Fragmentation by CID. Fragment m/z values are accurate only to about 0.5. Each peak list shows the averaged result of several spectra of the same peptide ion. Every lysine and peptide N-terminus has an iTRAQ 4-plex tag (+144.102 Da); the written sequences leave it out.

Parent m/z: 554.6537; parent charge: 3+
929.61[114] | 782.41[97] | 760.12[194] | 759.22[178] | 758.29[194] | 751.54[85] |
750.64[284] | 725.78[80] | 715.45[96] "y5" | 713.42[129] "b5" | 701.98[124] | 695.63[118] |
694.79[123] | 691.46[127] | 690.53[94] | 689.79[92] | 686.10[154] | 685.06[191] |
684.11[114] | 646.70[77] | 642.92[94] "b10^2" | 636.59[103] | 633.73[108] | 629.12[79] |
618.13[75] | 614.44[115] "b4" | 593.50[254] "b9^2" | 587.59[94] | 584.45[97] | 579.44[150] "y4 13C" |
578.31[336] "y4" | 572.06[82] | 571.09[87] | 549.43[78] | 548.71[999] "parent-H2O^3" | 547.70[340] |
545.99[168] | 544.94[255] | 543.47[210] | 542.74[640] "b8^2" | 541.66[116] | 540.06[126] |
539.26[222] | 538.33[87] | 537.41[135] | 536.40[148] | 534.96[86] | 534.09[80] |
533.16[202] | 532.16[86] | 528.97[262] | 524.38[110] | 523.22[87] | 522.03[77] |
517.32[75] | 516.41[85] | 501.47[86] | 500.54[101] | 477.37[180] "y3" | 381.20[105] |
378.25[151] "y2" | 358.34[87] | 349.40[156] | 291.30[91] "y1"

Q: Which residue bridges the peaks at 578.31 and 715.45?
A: Subtraction gives 137.14, which matches the residue mass of histidine (H) (137.06).

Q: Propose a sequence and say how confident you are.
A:
1) EVQLVSFHTVSK, 99%